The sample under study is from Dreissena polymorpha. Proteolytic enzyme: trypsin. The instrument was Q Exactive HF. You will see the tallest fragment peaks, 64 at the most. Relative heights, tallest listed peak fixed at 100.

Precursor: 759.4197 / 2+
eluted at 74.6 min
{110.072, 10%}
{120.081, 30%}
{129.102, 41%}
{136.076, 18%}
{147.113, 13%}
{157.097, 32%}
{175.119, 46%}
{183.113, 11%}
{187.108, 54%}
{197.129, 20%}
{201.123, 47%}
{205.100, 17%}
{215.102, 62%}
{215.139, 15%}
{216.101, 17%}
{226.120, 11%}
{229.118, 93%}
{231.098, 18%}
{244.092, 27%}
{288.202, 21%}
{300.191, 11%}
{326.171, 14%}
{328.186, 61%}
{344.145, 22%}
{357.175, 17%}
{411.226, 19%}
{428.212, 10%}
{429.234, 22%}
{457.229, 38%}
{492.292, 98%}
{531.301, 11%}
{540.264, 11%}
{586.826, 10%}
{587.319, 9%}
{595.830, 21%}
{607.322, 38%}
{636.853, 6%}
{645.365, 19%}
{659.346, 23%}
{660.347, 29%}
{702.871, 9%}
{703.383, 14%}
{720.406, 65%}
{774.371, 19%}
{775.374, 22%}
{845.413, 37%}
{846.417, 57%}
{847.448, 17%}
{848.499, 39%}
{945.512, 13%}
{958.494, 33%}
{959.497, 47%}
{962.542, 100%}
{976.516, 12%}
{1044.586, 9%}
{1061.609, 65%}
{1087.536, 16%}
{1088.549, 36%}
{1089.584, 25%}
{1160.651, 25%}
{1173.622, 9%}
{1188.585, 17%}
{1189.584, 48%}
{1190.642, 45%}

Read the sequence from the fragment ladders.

Precursor at m/z 759.4197 and 2+, hence neutral mass 1516.825 Da.

The y ladder begins at 19.018 (water plus a proton) and is read from the C-terminus:
y1 175.119: +156.101 = R
y 492.292: +317.173 = a stretch that the mass alone does not identify
y 607.322: +115.030 = D
y 720.406: +113.084 = L/I
y 848.499: +128.093 = K
y 962.542: +114.043 = N
y 1061.609: +99.067 = V
y 1190.642: +129.033 = E
Remaining mass between the last y ion and MH+: 327.19 = a stretch that the mass alone does not identify

b series, read from the N-terminus, beginning at a proton (1.007):
b2 229.118: +228.111 = a gap consistent with D + L/I, or E + V, or M + P
b3 328.186: +99.068 = V
b4 457.229: +129.043 = E

Combined: [228.111 Da]VEVNKLD[317.173 Da]R. These steps give only the mass of each gap. Each L may be isoleucine.

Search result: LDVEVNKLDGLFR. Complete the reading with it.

- LD: calculated 228.111, observed 228.111
- GLF: calculated 317.174, observed 317.173
The peptide's calculated mass is 1516.825 Da.

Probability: 0.99
Marked peaks: y8+ = 962.542; y4+ = 492.292; b2+ = 229.118; y9+ = 1061.609; y6+ = 720.406; int(DV) = 215.102; b3+ = 328.186; int(DV-CO) = 187.108; a2+ = 201.123; y1+ = 175.119; y10+ = 1190.642; y7+ = 848.499; b4+ = 457.229; y5+ = 607.322; immonium F = 120.081; int(DVE) = 344.145; a4+ = 429.234; y10++ = 595.830; y11++ = 645.365; y6-NH3+ = 703.383; y8-NH3+ = 945.512; a3+ = 300.191; y10-H2O++ = 586.826; y10-NH3+ = 1173.622; y10-NH3++ = 587.319; y9-NH3+ = 1044.586; y12++ = 702.871; y11-NH3++ = 636.853